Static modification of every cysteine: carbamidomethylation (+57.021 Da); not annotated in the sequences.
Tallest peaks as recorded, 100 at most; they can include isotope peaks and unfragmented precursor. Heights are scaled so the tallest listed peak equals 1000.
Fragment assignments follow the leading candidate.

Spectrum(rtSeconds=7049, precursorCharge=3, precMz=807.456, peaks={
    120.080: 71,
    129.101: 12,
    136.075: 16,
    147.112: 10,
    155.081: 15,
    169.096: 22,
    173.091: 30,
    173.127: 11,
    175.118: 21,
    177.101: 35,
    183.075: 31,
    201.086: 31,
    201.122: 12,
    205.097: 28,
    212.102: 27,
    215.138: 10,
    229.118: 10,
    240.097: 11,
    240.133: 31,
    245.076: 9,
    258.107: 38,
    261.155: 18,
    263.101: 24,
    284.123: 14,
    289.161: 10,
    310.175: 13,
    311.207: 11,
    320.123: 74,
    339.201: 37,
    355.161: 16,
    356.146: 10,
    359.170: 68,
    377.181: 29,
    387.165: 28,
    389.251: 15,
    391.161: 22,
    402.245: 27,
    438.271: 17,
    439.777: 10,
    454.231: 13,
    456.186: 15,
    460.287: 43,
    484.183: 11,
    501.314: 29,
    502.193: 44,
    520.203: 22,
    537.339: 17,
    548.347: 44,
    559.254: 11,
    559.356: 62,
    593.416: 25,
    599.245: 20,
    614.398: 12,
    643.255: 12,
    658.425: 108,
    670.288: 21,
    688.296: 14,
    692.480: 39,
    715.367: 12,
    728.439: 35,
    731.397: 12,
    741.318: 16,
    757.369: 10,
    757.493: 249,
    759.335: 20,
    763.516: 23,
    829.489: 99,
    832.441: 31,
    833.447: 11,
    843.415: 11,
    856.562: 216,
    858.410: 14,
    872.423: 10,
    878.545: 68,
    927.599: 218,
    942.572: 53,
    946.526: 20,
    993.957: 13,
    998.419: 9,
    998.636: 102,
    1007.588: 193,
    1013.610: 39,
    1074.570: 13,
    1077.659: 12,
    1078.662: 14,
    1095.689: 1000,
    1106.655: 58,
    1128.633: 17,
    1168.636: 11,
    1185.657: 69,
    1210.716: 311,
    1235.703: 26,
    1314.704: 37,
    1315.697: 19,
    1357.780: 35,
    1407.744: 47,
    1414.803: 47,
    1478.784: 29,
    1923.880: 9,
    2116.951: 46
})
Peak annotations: y1 = 175.12 | y2 = 289.16 | y3 = 402.25 | y4 = 501.31 | y5 = 614.40 | y6 = 728.44 | y7 = 829.49 | y8 = 942.57 | y9 = 1013.61 | y10 = 1128.63 | y11 = 1185.66 | y12 = 1314.70 | b5 = 593.42 | b6 = 692.48 | b7 = 763.52 | b8 = 878.55 | b8 2+ = 439.78 | b9 = 1007.59 | b10 = 1106.66 | b11 = 1235.70 | b13 = 1407.74 | b14 = 1478.78 | y11-NH3 = 1168.64 | a10 = 1078.66 | y12 isotope = 1315.70
Candidate sequences:
- RPILIVADEVEGDALTNIVLNR - 0.99
Formula: C106H182N30O34
Backbone bonds with an ion: 17 of 21

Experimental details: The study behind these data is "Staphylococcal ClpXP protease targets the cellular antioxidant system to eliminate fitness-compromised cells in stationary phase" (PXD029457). The sample was sourced from Staphylococcus aureus. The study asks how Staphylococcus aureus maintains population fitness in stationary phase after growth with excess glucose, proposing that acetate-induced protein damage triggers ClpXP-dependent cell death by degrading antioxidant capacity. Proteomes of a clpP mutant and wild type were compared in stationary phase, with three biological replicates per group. Digestion enzyme: trypsin. The instrument in this experiment was Orbitrap Fusion Lumos.